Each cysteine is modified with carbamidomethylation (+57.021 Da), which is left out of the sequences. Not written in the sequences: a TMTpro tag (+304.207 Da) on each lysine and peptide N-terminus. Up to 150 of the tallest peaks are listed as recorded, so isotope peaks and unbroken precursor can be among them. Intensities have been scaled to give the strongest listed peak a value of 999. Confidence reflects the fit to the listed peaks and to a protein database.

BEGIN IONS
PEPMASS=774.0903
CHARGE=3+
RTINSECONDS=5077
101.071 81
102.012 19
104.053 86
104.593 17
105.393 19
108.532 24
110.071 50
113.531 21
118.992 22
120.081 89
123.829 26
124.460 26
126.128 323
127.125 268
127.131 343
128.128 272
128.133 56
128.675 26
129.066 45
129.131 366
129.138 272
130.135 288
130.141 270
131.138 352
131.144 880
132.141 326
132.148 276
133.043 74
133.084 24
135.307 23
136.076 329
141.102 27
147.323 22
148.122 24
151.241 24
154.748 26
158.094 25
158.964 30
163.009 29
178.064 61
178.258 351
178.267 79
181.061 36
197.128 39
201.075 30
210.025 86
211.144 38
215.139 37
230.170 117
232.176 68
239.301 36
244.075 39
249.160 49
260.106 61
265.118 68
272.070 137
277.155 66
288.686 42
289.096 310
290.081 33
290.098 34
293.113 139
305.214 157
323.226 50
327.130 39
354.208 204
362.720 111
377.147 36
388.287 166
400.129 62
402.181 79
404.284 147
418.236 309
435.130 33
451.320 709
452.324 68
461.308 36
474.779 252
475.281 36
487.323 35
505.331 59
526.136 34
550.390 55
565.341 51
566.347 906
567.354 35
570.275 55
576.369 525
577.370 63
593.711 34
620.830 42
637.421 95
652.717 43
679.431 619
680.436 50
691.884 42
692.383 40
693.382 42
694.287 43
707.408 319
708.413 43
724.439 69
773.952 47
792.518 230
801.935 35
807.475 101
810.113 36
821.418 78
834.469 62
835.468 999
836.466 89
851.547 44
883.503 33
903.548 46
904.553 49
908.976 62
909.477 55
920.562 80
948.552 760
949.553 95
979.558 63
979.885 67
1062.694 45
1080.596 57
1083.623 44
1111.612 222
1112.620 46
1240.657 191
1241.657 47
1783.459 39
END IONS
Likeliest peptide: VTAMQLYECQLIDK 0.99
Modifications: only the fixed ones; Share of listed intensity explained: 74%; From protein: Desmoplakin (Dsp, E9Q557); Organism: Mus musculus; Neutral mass: 2319.249 Da
Labelled peaks:
- 101.071: imm(Q)
- 104.053: imm(M)
- 126.128: reporter
- 127.125: reporter
- 127.131: reporter
- 128.128: reporter
- 128.133: reporter
- 129.131: reporter
- 129.138: reporter
- 130.135: reporter
- 130.141: reporter
- 131.138: reporter
- 131.144: reporter
- 132.141: reporter
- 132.148: reporter
- 133.043: imm(C(cam))
- 136.076: imm(Y)
- 249.160: internal-LY-CO
- 260.106: internal-MQ
- 265.118: internal-YE-CO
- 272.070: internal-EC-H2O
- 277.155: internal-LY
- 289.096: internal-CQ
- 290.081: internal-EC
- 290.098: internal-CQ isotope
- 293.113: internal-YE
- 305.214: whole tag
- 402.181: internal-CQL
- 404.284: b1
- 451.320: y1
- 452.324: y1 isotope
- 487.323: b2-H2O
- 505.331: b2
- 566.347: y2
- 567.354: y2 isotope
- 576.369: b3
- 577.370: b3 isotope
- 679.431: y3
- 680.436: y3 isotope
- 707.408: b4
- 708.413: b4 isotope
- 792.518: y4
- 807.475: a5
- 835.468: b5
- 836.466: b5 isotope
- 903.548: y5-NH3
- 904.553: y5-NH3 isotope
- 920.562: a6
- 948.552: b6
- 949.553: b6 isotope
- 1080.596: y6
- 1083.623: a7
- 1111.612: b7
- 1112.620: b7 isotope
- 1240.657: b8
- 1241.657: b8 isotope

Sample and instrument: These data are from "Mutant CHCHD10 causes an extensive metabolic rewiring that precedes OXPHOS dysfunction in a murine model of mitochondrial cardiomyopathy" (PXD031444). The sample originates from Mus musculus. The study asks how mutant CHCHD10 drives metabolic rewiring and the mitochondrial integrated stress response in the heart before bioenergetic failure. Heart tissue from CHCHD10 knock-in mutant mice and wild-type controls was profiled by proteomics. Conditions of this sample: material: heart. Digestion of the proteins employed trypsin. MS2 spectra: HCD, acquired on Orbitrap Fusion Lumos.